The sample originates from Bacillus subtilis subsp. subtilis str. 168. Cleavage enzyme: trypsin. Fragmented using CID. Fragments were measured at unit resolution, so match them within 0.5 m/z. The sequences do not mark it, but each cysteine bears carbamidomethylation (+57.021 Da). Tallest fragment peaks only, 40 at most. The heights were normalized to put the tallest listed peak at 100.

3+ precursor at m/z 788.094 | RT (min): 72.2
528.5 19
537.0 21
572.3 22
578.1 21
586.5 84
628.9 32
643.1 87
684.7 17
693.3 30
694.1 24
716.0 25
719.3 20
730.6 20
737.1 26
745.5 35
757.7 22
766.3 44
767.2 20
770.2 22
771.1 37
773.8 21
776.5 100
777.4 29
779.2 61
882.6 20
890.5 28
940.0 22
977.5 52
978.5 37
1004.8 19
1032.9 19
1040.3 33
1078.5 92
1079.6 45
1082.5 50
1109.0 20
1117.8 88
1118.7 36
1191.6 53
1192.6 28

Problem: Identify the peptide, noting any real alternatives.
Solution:
1) KAVIERFNNVLTSNGAEITGTK - 99%

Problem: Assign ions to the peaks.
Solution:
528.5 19 unassigned
537.0 21 b9++
572.3 22 unassigned
578.1 21 unassigned
586.5 84 b10++
628.9 32 unassigned
643.1 87 b11++
684.7 17 unassigned
693.3 30 unassigned
694.1 24 unassigned
716.0 25 unassigned
719.3 20 y7+
730.6 20 unassigned
737.1 26 b13++
745.5 35 y21+++
757.7 22 unassigned
766.3 44 unassigned
767.2 20 unassigned
770.2 22 unassigned
771.1 37 unassigned
773.8 21 unassigned
776.5 100 y8+
777.4 29 y8+ isotope
779.2 61 unassigned
882.6 20 unassigned
890.5 28 y9+
940.0 22 unassigned
977.5 52 y10+
978.5 37 y10+ isotope
1004.8 19 unassigned
1032.9 19 y19++
1040.3 33 unassigned
1078.5 92 y11+
1079.6 45 y11+ isotope
1082.5 50 y20++
1109.0 20 b21++ or y21-H2O++
1117.8 88 y21++
1118.7 36 unassigned
1191.6 53 y12+
1192.6 28 y12+ isotope

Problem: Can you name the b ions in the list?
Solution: b9, b10, b11 and b13.

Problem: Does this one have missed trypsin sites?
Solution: Yes: after K1 and R6 (2 in all).

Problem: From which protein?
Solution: Small ribosomal subunit protein bS6 (rpsF, P21468), residues 20 to 41.